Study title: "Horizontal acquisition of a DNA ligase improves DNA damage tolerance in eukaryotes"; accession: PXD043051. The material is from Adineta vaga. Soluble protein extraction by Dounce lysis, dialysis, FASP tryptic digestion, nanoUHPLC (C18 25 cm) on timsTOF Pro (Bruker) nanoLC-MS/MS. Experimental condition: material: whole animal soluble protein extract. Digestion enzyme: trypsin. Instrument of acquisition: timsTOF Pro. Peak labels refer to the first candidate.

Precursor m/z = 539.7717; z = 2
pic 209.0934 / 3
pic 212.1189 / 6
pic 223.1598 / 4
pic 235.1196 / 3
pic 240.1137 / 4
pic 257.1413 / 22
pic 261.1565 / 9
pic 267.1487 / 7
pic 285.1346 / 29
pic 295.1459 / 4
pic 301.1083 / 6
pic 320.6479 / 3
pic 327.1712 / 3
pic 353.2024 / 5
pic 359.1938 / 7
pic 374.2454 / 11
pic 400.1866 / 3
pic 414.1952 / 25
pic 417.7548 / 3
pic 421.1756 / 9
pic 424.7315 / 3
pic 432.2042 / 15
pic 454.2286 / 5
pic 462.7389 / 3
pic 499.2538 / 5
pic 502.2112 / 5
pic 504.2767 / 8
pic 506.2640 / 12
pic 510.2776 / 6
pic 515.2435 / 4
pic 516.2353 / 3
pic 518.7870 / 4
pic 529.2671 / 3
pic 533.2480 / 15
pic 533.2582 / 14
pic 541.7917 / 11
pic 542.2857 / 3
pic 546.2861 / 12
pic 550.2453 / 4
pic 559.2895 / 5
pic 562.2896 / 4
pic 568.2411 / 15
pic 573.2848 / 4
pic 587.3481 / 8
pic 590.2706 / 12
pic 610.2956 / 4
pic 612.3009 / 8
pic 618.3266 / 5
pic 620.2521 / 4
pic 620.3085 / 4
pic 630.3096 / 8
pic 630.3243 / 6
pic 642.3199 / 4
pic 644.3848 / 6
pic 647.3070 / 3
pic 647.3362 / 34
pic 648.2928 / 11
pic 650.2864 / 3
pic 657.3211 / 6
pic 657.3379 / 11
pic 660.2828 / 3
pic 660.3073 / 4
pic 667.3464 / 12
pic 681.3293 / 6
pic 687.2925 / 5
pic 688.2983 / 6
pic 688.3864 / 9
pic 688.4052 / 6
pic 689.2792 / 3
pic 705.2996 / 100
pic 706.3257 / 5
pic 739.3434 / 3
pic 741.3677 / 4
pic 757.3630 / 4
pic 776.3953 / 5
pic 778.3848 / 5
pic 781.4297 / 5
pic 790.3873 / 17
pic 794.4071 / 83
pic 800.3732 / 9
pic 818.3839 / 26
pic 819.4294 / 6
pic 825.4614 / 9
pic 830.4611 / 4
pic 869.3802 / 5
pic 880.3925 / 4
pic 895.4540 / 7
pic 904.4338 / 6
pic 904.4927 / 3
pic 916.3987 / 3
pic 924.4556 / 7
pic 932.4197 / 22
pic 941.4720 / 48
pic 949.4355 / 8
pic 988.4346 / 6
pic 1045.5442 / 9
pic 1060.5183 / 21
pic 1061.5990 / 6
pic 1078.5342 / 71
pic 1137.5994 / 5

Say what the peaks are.
261.1565  y2 +NK
374.2454  y3 +L
546.2861  y5 +GD
647.3362  y6 +T
794.4071  y7 +F
941.4720  y8 +F
285.1346  b2 +HF
432.2042  b3 +F
533.2480  b4 +T
590.2706  b5 +G
705.2996  b6 +D
818.3839  b7 +L
932.4197  b8 +N
529.2671  y5-17
630.3096  y6-17
776.3953  y7-18
924.4556  y8-17
414.1952  b3-18
515.2435  b4-18
687.2925  b6-18
800.3732  b7-18
257.1413  a2
790.3873  a7
904.4338  a8
1078.5342  p
267.1487  internal-FF-28
295.1459  internal-FF

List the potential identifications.
HFFTGDLNK - 99%